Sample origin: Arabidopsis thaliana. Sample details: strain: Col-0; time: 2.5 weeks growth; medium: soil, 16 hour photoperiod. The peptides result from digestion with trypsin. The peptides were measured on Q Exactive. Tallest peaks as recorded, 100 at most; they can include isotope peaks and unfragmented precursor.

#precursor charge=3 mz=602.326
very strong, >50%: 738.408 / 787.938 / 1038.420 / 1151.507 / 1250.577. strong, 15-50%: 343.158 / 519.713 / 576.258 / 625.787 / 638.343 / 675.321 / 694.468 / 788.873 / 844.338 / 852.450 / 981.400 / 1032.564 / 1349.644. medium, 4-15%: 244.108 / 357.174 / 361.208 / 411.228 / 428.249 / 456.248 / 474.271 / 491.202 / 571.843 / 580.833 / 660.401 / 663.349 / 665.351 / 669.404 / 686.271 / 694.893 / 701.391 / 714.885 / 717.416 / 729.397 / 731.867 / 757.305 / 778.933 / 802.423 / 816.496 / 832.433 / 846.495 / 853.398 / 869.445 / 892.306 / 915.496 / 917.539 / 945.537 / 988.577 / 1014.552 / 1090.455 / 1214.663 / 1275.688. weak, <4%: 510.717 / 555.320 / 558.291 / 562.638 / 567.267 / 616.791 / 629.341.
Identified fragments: 361.208 = y3+ +VDK, 717.416 = y6+ +DKL, 816.496 = y7+ +V, 945.537 = y8+ +E, 1032.564 = y9+ +S, 580.833 = y10++ +K, 1275.688 = y11+ +D, 638.343 = y11++, 694.893 = y12++ +I, 738.408 = y13++ +S, 787.938 = y14++ +V, 852.450 = y15++ +E, 1014.552 = y9-H2O+, 629.341 = y11-H2O++, 729.397 = y13-H2O++, 778.933 = y14-H2O++
Peptide call: TEVSIDKSEVDKLVDK
P(correct): 0.99
Modifications: none; Molecular formula: C77H133N19O30; Calculated mass: 1803.9466 Da; Explained intensity: 30%; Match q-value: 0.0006